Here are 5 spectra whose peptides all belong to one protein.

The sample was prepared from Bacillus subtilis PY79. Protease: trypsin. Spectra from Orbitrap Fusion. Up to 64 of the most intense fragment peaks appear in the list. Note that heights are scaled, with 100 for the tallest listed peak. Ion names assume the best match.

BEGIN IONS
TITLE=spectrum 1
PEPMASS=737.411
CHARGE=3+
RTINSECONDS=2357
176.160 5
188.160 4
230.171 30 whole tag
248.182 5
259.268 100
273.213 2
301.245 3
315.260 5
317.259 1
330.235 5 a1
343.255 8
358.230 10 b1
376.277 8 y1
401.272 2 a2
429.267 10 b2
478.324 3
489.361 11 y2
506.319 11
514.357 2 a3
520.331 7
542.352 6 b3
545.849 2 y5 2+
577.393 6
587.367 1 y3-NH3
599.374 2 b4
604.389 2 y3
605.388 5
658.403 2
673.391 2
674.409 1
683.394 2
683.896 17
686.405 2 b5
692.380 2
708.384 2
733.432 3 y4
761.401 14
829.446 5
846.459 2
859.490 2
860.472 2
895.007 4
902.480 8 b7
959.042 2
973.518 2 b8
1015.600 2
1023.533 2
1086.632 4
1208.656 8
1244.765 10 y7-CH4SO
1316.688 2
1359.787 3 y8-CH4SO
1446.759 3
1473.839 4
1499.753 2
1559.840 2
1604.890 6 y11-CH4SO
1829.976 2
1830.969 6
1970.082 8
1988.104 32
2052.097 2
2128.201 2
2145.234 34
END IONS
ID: [+229.1629]-QAIGSTDAM[+15.9949]K[+229.1629]EDLK[+229.1629]
P(correct): 90%

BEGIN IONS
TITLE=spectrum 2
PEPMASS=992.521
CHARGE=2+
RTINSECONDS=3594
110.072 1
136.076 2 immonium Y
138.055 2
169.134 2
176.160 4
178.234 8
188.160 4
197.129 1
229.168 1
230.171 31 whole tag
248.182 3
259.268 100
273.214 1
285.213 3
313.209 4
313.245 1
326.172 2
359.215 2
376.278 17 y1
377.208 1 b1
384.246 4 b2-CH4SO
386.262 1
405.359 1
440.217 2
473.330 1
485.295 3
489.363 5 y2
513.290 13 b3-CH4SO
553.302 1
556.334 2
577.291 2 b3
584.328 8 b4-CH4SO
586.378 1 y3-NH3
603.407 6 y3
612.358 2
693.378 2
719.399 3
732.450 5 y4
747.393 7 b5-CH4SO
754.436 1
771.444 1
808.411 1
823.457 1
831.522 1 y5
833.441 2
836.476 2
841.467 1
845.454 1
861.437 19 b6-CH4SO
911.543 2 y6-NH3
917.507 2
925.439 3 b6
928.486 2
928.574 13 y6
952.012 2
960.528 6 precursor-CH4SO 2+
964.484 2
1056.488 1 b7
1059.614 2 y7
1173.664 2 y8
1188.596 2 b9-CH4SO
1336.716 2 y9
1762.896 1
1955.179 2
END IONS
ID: [+229.1629]-M[+15.9949]AEAYNMPVENIK[+229.1629]
P(correct): 99%

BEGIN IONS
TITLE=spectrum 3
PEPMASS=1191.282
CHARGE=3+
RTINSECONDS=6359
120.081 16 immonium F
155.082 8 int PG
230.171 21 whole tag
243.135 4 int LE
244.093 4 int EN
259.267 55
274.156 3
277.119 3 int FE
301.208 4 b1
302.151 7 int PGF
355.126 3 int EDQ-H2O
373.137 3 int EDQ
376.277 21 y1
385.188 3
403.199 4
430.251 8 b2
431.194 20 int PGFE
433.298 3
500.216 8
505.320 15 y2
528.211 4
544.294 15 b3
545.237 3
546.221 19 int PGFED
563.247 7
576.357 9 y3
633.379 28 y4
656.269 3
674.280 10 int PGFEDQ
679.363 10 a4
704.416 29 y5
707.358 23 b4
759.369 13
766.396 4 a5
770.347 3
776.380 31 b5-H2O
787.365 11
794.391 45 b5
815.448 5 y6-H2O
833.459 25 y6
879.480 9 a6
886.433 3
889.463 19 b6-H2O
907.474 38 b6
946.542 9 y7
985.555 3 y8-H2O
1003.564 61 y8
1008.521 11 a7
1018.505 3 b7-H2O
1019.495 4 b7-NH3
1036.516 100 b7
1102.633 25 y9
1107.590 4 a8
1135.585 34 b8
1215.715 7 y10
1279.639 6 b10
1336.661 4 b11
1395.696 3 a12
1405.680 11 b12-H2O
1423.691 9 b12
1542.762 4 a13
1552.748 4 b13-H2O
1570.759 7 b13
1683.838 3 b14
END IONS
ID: [+229.1629]-AENYSLEVGSGSFIPGFEDQLVGLEAGAEK[+229.1629]
P(correct): 99%

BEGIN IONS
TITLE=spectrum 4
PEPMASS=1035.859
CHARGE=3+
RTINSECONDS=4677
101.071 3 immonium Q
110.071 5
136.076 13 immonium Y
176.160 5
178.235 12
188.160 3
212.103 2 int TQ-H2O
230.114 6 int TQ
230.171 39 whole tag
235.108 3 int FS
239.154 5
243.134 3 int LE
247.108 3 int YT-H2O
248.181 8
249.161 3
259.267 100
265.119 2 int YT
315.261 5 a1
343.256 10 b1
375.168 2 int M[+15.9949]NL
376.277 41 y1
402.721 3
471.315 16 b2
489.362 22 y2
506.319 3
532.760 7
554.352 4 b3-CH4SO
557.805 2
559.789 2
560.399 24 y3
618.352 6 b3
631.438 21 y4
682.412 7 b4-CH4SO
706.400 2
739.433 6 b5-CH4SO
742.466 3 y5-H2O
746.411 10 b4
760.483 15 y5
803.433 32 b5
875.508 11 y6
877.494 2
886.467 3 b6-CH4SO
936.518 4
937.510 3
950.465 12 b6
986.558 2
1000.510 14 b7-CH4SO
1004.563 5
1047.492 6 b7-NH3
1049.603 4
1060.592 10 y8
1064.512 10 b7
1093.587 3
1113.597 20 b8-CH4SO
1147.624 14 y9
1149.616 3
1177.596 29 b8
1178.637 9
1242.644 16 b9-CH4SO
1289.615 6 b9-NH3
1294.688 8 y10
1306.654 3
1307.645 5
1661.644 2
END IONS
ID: [+229.1629]-LQM[+15.9949]QGM[+15.9949]NLELYTQFSGQDEAALK[+229.1629]
P(correct): 99%

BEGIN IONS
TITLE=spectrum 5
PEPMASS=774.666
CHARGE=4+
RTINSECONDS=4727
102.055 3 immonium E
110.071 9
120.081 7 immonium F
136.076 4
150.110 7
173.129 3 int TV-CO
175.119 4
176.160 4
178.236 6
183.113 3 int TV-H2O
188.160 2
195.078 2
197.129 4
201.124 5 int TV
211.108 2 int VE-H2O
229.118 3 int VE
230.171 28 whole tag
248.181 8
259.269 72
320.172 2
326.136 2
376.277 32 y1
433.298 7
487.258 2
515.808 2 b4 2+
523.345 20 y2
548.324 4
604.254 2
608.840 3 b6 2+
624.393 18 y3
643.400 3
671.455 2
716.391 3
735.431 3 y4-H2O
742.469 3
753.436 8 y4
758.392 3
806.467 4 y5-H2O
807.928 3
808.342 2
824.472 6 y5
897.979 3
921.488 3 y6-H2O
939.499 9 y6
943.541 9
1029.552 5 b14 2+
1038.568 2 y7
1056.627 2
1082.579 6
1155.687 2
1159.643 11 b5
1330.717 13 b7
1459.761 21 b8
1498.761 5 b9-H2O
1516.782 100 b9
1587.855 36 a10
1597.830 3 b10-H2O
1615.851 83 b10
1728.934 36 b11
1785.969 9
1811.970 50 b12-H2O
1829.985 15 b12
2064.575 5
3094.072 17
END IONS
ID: [+229.1629]-WEK[+229.1629]QEGNEGVLTVEVDAETFK[+229.1629]
P(correct): 99%

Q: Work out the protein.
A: Trigger factor (tig, P80698).

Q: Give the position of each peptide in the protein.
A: WEKQEGNEGVLTVEVDAETFK (5-25), AENYSLEVGSGSFIPGFEDQLVGLEAGAEK (184-213), LQMQGMNLELYTQFSGQDEAALK (324-346), MAEAYNMPVENIK (386-398), QAIGSTDAMKEDLK (399-412).

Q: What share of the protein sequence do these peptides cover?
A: Coverage = 101/424 residues = 24%.